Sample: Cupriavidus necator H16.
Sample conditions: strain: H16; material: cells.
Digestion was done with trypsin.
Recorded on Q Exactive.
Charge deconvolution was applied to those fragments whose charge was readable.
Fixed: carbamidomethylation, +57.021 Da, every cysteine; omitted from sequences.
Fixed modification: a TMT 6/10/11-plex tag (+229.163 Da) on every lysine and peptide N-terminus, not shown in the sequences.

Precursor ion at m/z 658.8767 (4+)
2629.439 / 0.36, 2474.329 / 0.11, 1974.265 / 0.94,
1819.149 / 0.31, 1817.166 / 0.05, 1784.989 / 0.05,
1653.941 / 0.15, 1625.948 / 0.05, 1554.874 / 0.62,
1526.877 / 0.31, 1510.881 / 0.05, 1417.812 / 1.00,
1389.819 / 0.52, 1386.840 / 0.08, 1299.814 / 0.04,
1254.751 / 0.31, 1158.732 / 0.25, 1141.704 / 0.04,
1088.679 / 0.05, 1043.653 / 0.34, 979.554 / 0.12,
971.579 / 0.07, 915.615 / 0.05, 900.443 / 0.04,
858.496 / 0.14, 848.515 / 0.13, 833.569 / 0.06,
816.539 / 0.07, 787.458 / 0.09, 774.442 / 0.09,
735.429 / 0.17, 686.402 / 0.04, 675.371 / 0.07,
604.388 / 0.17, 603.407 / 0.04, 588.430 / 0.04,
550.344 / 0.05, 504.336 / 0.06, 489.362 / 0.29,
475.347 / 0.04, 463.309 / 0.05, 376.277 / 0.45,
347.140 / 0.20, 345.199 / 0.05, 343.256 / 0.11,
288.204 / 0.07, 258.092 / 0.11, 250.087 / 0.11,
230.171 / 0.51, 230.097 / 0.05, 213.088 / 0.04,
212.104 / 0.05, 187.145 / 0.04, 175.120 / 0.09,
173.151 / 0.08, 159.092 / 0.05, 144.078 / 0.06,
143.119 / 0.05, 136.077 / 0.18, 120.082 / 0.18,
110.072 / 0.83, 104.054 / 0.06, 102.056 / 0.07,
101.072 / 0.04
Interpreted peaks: 376.277 -> y1, 489.362 -> y2, 604.388 -> y3, 735.429 -> y4, 848.515 -> y5, 979.554 -> y6, 345.199 -> b1, 1043.653 -> b5, 1254.751 -> b8, 1417.812 -> b9, 1554.874 -> b10, 1653.941 -> b11, 1784.989 -> b12, 1389.819 -> a9, 1526.877 -> a10, 1625.948 -> a11, 212.104 -> internal PGG, 102.056 -> E immonium, 104.054 -> M immonium, 110.072 -> H immonium, 136.077 -> Y immonium, 230.171 -> tag ion
Candidate sequences:
1) DVELKPGGYHVMLMDLK, secure
Elemental formula: C111[13C]12H201N24[15N]3O31S2 | Monoisotopic mass: 2631.4737 Da | Matched intensity: 58% | Cleavages seen: 11 of 16 | Observed mass: 2631.478 Da | Order not fixed by the main ion series: V2-K5, P6-G8